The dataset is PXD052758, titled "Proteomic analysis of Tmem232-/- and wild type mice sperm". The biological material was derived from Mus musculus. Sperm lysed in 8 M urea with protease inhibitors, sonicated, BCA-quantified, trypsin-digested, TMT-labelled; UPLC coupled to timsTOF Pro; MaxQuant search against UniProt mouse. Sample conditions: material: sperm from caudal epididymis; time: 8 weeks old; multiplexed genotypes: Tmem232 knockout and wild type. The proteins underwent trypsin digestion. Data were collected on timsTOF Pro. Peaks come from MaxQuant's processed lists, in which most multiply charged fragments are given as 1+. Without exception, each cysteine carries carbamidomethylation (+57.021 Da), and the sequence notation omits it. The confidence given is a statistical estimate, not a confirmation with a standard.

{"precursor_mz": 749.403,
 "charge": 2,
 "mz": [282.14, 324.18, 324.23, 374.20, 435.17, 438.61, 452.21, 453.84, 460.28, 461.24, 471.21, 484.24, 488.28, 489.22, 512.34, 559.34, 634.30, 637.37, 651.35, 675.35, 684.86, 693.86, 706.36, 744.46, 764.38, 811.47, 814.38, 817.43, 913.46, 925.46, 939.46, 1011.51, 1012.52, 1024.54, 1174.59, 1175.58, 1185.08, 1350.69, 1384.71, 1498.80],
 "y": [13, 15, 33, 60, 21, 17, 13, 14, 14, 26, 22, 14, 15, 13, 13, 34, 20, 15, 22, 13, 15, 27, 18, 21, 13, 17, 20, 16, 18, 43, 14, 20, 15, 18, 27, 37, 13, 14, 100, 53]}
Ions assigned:
y(4): 460.28
y(5): 559.34
y(9): 1011.51
y(10): 1174.59
y(12): 1384.71
b(3): 324.23
b(8): 939.46
Match: IPLYSFSMVVVDK - 0.90
Mods: none
Protein: Sushi-repeat-containing protein SRPX (Srpx, Q9R0M3)
Taxon: Mus musculus
Neutral mass: 1496.791 Da
Residues the ladder does not order: P2-L3, S5-M8, V10-K13